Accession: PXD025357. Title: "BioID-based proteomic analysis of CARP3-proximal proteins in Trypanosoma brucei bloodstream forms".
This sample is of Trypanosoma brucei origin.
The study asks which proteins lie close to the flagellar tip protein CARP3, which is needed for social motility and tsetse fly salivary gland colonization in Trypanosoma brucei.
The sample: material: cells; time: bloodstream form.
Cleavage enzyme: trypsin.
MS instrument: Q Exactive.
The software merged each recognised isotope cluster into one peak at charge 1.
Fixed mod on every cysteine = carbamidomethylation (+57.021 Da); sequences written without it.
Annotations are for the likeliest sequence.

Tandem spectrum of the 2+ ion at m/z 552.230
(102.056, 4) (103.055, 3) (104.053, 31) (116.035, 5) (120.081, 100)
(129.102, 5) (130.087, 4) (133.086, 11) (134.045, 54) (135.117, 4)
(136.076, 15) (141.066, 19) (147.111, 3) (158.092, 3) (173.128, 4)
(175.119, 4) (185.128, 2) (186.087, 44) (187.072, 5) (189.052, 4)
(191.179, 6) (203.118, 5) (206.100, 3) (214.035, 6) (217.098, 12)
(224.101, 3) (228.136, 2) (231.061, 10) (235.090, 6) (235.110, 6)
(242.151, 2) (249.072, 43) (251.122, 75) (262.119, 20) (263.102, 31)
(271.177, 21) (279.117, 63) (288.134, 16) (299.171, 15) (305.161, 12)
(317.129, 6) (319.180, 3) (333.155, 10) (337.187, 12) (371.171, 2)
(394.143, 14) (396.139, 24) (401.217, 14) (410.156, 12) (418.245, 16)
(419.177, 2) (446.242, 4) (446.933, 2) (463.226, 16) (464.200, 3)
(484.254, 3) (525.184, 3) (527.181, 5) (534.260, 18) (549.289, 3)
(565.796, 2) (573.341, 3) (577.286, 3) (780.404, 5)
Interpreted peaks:
y1 +D: 134.05
y2 +D: 249.07
y3 +F: 396.14
y4 +M: 527.18
b3 +GGA: 186.09
b4 +L: 299.17
b5 +F: 446.24
b6 +M: 577.29
y1-H2O: 116.04
y2-H2O: 231.06
a3: 158.09
a4: 271.18
a5: 418.25
a6: 549.29
GAL internal: 242.15
MFD internal: 394.14
FMM internal: 410.16
MMFD internal: 525.18
imm(M): 104.05
imm(F): 120.08
Proposed peptides:
1. GGALFMMFDD (0.99)
PTMs: none; Calculated mass: 1102.4464 Da; Bond coverage: 7 of 9; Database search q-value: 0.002; Source protein: Sodium stibogluconate resistance protein (Tb07.27E10.660, Q57ZF5); Neutral mass: 1102.445 Da